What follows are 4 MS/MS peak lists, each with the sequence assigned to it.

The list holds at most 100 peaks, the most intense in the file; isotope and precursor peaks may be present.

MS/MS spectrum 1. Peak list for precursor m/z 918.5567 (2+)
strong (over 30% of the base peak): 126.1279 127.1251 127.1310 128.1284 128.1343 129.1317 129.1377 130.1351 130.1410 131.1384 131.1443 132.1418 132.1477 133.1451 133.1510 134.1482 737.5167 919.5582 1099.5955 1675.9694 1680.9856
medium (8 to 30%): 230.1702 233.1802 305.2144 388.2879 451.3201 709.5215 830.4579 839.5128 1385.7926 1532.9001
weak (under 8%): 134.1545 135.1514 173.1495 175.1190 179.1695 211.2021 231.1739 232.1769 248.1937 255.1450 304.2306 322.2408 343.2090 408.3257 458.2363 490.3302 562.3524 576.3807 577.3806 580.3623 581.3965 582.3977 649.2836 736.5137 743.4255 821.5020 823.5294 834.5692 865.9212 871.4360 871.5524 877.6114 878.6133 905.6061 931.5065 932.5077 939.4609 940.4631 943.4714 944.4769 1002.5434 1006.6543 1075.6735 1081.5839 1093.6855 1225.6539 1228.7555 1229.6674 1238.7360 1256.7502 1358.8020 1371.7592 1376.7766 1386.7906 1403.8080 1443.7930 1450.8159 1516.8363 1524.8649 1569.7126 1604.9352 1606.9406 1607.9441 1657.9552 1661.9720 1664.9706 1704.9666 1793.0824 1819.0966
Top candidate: (+304.21)-K(+304.21)PATSYEK(+304.21)
ID confidence: 99%
Modifications: a TMTpro tag on the N-terminus, a TMTpro tag on K1 and a TMTpro tag on K8
Formula: C65[13C]21H141N13[15N]6O23
Precursor error: +0.8 ppm
Matched intensity: 72%
Protein: Large ribosomal subunit protein eL28 (RPL28, A0A9F2N8G1)
Matched peaks: [(451.3201, "y1"), (580.3623, "y2"), (743.4255, "y3"), (830.4579, "y4"), (931.5065, "y5"), (1002.5434, "y6"), (1099.5955, "y7"), (737.5167, "b1"), (834.5692, "b2"), (905.6061, "b3"), (1006.6543, "b4"), (1093.6855, "b5"), (1256.7502, "b6"), (1385.7926, "b7"), (562.3524, "y2-H2O"), (1081.5839, "y7-H2O"), (1075.6735, "b5-H2O"), (1238.7360, "b6-H2O"), (709.5215, "a1"), (877.6114, "a3"), (1228.7555, "a6"), (649.2836, "int PATSYE"), (305.2144, "tag ion"), (126.1279, "tag reporter"), (127.1251, "tag reporter"), (127.1310, "tag reporter"), (128.1284, "tag reporter"), (128.1343, "tag reporter"), (129.1317, "tag reporter"), (129.1377, "tag reporter"), (130.1351, "tag reporter"), (130.1410, "tag reporter"), (131.1384, "tag reporter"), (131.1443, "tag reporter"), (132.1418, "tag reporter"), (132.1477, "tag reporter"), (133.1451, "tag reporter"), (133.1510, "tag reporter"), (134.1482, "tag reporter"), (134.1545, "tag reporter"), (135.1514, "tag reporter"), (1386.7906, "b7 isotope")]

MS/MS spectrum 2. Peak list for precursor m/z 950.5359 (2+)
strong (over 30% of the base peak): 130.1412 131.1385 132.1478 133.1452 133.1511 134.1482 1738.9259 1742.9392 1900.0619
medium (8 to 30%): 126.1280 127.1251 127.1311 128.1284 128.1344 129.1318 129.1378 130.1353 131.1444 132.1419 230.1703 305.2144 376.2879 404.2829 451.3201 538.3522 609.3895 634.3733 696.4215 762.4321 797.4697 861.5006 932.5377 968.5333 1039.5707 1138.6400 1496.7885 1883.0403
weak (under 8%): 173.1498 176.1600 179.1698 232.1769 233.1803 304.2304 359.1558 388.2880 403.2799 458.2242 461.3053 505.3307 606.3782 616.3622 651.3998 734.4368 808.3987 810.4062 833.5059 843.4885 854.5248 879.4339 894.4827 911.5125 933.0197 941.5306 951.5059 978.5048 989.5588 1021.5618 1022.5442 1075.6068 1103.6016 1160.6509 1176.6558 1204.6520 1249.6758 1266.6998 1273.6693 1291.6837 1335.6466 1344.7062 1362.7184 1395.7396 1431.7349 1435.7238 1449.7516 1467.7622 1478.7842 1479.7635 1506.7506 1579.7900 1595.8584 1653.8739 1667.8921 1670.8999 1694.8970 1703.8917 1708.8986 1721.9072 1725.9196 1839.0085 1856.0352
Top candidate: (+304.21)-VTEQVAGNTSASK(+304.21)
ID confidence: 99%
Modifications: a TMTpro tag on the N-terminus and a TMTpro tag on K13
Formula: C68[13C]14H140N18[15N]4O28
Precursor error: +0.7 ppm
Matched intensity: 85%
Protein: Activator of 90 kDa heat shock protein ATPase homolog 1 (AHSA1, A0A9F2QZ96)
Matched peaks: [(451.3201, "y1"), (538.3522, "y2"), (609.3895, "y3"), (696.4215, "y4"), (797.4697, "y5"), (911.5125, "y6"), (968.5333, "y7"), (1039.5707, "y8"), (1138.6400, "y9"), (1266.6998, "y10"), (1395.7396, "y11"), (1496.7885, "y12"), (404.2829, "b1"), (505.3307, "b2"), (634.3733, "b3"), (762.4321, "b4"), (861.5006, "b5"), (932.5377, "b6"), (989.5588, "b7"), (1103.6016, "b8"), (1204.6520, "b9"), (1291.6837, "b10"), (1362.7184, "b11"), (1449.7516, "b12"), (894.4827, "y6-NH3"), (1021.5618, "y8-H2O"), (1022.5442, "y8-NH3"), (1249.6758, "y10-NH3"), (1478.7842, "y12-H2O"), (1479.7635, "y12-NH3"), (616.3622, "b3-H2O"), (843.4885, "b5-H2O"), (1273.6693, "b10-H2O"), (1344.7062, "b11-H2O"), (1431.7349, "b12-H2O"), (376.2879, "a1"), (606.3782, "a3"), (734.4368, "a4"), (833.5059, "a5"), (1075.6068, "a8"), (1176.6558, "a9"), (941.5306, "parent-H2O++"), (1900.0619, "parent"), (359.1558, "int TEQ"), (458.2242, "int TEQV"), (305.2144, "tag ion"), (126.1280, "tag reporter"), (127.1251, "tag reporter"), (127.1311, "tag reporter"), (128.1284, "tag reporter"), (128.1344, "tag reporter"), (129.1318, "tag reporter"), (129.1378, "tag reporter"), (130.1353, "tag reporter"), (130.1412, "tag reporter"), (131.1385, "tag reporter"), (131.1444, "tag reporter"), (132.1419, "tag reporter"), (132.1478, "tag reporter"), (133.1452, "tag reporter"), (133.1511, "tag reporter"), (134.1482, "tag reporter")]

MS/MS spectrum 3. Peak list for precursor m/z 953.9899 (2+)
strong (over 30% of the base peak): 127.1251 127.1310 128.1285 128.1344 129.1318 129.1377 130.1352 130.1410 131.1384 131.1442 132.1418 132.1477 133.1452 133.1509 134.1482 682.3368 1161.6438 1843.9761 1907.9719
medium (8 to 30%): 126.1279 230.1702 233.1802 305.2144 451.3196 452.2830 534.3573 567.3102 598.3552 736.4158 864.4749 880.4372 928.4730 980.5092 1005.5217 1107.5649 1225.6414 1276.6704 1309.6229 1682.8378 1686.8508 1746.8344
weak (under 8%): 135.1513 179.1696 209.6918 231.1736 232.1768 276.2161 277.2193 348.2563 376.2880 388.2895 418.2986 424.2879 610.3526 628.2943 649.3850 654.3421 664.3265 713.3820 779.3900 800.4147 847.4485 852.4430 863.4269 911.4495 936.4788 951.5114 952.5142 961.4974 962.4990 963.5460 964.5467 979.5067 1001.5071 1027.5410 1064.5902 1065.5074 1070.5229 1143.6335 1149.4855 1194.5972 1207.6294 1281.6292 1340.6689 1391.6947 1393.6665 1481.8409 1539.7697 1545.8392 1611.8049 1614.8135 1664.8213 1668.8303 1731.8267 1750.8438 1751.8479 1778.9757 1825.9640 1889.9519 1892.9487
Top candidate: (+304.21)-FDDPTVQSDM(+15.99)K(+304.21)
ID confidence: 99%
Modifications: a TMTpro tag on the N-terminus, oxidation on M10 and a TMTpro tag on K11
Formula: C70[13C]14H133N15[15N]4O28S
Precursor error: +0.7 ppm
Matched intensity: 77%
Protein: Heat shock-related 70 kDa protein 2 (HSPA2, A0A9F2WGJ4)
Matched peaks: [(451.3196, "y1"), (598.3552, "y2"), (713.3820, "y3"), (800.4147, "y4"), (928.4730, "y5"), (1027.5410, "y6"), (1225.6414, "y8"), (1340.6689, "y9"), (452.2830, "b1"), (567.3102, "b2"), (682.3368, "b3"), (779.3900, "b4"), (880.4372, "b5"), (979.5067, "b6"), (1107.5649, "b7"), (1194.5972, "b8"), (1309.6229, "b9"), (534.3573, "y2-CH4SO"), (649.3850, "y3-CH4SO"), (736.4158, "y4-CH4SO"), (864.4749, "y5-CH4SO"), (911.4495, "y5-NH3"), (963.5460, "y6-CH4SO"), (1064.5902, "y7-CH4SO"), (1161.6438, "y8-CH4SO"), (1207.6294, "y8-H2O"), (1276.6704, "y9-CH4SO"), (1391.6947, "y10-CH4SO"), (664.3265, "b3-H2O"), (961.4974, "b6-H2O"), (424.2879, "a1"), (654.3421, "a3"), (852.4430, "a5"), (951.5114, "a6"), (1281.6292, "a9"), (628.2943, "int PTVQSD"), (305.2144, "tag ion"), (126.1279, "tag reporter"), (127.1251, "tag reporter"), (127.1310, "tag reporter"), (128.1285, "tag reporter"), (128.1344, "tag reporter"), (129.1318, "tag reporter"), (129.1377, "tag reporter"), (130.1352, "tag reporter"), (130.1410, "tag reporter"), (131.1384, "tag reporter"), (131.1442, "tag reporter"), (132.1418, "tag reporter"), (132.1477, "tag reporter"), (133.1452, "tag reporter"), (133.1509, "tag reporter"), (134.1482, "tag reporter"), (135.1513, "tag reporter"), (962.4990, "b6-H2O isotope")]

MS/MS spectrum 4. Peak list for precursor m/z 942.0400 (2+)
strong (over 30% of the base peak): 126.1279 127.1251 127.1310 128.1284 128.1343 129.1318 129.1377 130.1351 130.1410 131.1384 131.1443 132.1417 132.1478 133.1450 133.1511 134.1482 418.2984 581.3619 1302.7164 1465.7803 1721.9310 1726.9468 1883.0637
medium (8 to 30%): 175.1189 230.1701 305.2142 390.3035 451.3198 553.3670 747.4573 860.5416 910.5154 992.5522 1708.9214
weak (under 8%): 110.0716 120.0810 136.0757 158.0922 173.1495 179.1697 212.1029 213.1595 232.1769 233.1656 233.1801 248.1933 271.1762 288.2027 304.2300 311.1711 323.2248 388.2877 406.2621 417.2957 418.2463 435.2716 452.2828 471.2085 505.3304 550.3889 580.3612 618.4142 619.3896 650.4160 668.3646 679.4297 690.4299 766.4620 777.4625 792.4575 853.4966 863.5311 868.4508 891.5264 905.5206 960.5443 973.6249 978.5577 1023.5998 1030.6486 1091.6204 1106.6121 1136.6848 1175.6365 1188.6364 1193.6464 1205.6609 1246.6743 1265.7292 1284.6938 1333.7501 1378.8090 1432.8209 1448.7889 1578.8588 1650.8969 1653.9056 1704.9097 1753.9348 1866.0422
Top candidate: (+304.21)-LYPNVSQSAALFIR
ID confidence: 99%
Modifications: a TMTpro tag on the N-terminus
Formula: C81[13C]7H140N20[15N]2O23
Precursor error: +0.9 ppm
Matched intensity: 77%
Protein: non-specific serine/threonine protein kinase (SPEG, A0A9F5IYB1)
Matched peaks: [(175.1189, "y1"), (288.2027, "y2"), (435.2716, "y3"), (619.3896, "y5"), (690.4299, "y6"), (777.4625, "y7"), (905.5206, "y8"), (992.5522, "y9"), (1091.6204, "y10"), (1205.6609, "y11"), (1302.7164, "y12"), (1465.7803, "y13"), (418.2984, "b1"), (581.3619, "b2"), (792.4575, "b4"), (891.5264, "b5"), (978.5577, "b6"), (1106.6121, "b7"), (1193.6464, "b8"), (158.0922, "y1-NH3"), (271.1762, "y2-NH3"), (418.2463, "y3-NH3"), (1188.6364, "y11-NH3"), (960.5443, "b6-H2O"), (1175.6365, "b8-H2O"), (1246.6743, "b9-H2O"), (1578.8588, "b12-NH3"), (390.3035, "a1"), (553.3670, "a2"), (650.4160, "a3"), (863.5311, "a5"), (1883.0637, "parent"), (212.1029, "int PN"), (311.1711, "int PNV"), (120.0810, "immonium F"), (136.0757, "immonium Y"), (305.2142, "tag ion"), (126.1279, "tag reporter"), (127.1251, "tag reporter"), (127.1310, "tag reporter"), (128.1284, "tag reporter"), (128.1343, "tag reporter"), (129.1318, "tag reporter"), (129.1377, "tag reporter"), (130.1351, "tag reporter"), (130.1410, "tag reporter"), (131.1384, "tag reporter"), (131.1443, "tag reporter"), (132.1417, "tag reporter"), (132.1478, "tag reporter"), (133.1450, "tag reporter"), (133.1511, "tag reporter"), (134.1482, "tag reporter")]

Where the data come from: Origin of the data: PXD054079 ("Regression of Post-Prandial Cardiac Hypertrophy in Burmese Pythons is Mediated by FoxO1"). Species: Python bivittatus. Cleavage enzyme: trypsin. Measurements were performed with Q Exactive HF-X as the instrument. Note that fragments of known charge are reported as if singly charged.